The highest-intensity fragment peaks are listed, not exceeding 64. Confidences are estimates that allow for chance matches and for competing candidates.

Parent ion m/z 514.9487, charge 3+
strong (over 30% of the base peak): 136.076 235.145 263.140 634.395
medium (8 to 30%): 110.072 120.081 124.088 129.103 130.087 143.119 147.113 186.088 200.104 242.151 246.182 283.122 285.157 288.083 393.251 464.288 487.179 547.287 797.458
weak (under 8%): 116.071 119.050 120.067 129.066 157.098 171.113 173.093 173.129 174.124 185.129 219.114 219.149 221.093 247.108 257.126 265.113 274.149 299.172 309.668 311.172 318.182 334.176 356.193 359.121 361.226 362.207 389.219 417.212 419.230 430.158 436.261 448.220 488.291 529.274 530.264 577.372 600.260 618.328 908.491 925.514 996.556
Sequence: VYVGQAQYGIAFVK, 99%
PTMs: none
Formula: C74H111N17O19
Calculated monoisotopic mass: 1541.8242 Da
Precursor error: +0.0 ppm
Intensity explained: 78%
Backbone bonds with an ion: 12 of 13
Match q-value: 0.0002
Order not fixed by the main ion series: V1-Y2
Assignments:
y1: 147.113
y2: 246.182
y3: 393.251
y4: 464.288
y5: 577.372
y6: 634.395
y7: 797.458
y8: 925.514
y9: 996.556
b2: 263.140
b3: 362.207
b4: 419.230
b5: 547.287
b6: 618.328
y1-H2O: 129.103
y1-NH3: 130.087
y8-NH3: 908.491
b5-H2O: 529.274
b5-NH3: 530.264
a2: 235.145
int GI-CO: 143.119
int VG: 157.098
int GI: 171.113
int IA: 185.129
int GQ: 186.088
int QA: 200.104
int AF: 219.114
int YG: 221.093
int GIA: 242.151
int GQA: 257.126
int VGQ: 285.157
int AFV: 318.182
int YGI: 334.176
int VGQA: 356.193
int GIAF: 389.219
int YVGQ: 448.220
Imm-F: 120.081
Imm-Y: 136.076

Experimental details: The study sought Arabidopsis apoplastic proteases that cleave bacterial flagellin at the C-terminus of the flg22 epitope. Proteins secreted into submerged culture medium were separated by native two-dimensional electrophoresis, active gel pieces were found with a fluorescence-quenching substrate and identified by in-gel digestion proteomics. Flagellin digests made with medium from wild-type and subtilase mutant plants were compared, and the leaf apoplast proteome was compared with the submerged culture medium proteome. The sample: organism: Arabidopsis thaliana; strain: Columbia; material: submerged culture medium; genotype: wild type; medium: B5 liquid medium with 1% sucrose; extract: Lys-C/trypsin digest. Proteins were proteolysed with trypsin. Which instrument and fragmentation? Q Exactive and HCD.